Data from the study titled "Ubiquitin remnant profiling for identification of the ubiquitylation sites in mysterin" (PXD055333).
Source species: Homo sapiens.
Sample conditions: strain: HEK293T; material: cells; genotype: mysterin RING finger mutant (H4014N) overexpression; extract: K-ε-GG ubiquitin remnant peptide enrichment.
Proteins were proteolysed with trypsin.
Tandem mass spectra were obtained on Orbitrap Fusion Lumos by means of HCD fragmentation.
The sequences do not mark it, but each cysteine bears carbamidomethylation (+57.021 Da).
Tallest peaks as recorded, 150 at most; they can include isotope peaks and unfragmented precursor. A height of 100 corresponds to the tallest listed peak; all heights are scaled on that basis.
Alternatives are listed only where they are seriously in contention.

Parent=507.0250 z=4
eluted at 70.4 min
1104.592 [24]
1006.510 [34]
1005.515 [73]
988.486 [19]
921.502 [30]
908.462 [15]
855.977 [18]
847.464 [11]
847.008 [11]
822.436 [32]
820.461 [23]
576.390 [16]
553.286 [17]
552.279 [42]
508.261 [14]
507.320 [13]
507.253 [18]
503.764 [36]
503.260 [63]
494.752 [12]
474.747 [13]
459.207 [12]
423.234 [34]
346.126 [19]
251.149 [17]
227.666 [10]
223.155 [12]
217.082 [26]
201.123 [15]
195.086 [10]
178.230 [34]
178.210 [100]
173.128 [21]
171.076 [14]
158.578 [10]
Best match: VTDEILHLVPNK(+114.04)ETFR
Assignment confidence: very likely, 90%
Runners-up: none in contention
Formula: C90H145N25O28
Monoisotopic mass: 2024.0691 Da
Error: +0.9 ppm
Share of listed intensity explained: 60%
Backbone bonds with an ion: 6 of 15
Protein's organism: Homo sapiens
Precursor neutral mass: 2024.071 Da
Fragment annotation:
- y3, 423.23
- y4, 552.28
- y6, 908.46
- y7, 1005.52
- y7²⁺, 503.26
- y8, 1104.59
- b2, 201.12
- b8, 921.50
- y7-NH3, 988.49
- y7-NH3²⁺, 494.75
- a2, 173.13
- internal-TD, 217.08
- internal-LH-CO, 223.16
- internal-LH, 251.15
- internal-TDE, 346.13
- internal-TDEI, 459.21
- y7²⁺ isotope, 503.76
- y4 isotope, 553.29
- y7 isotope, 1006.51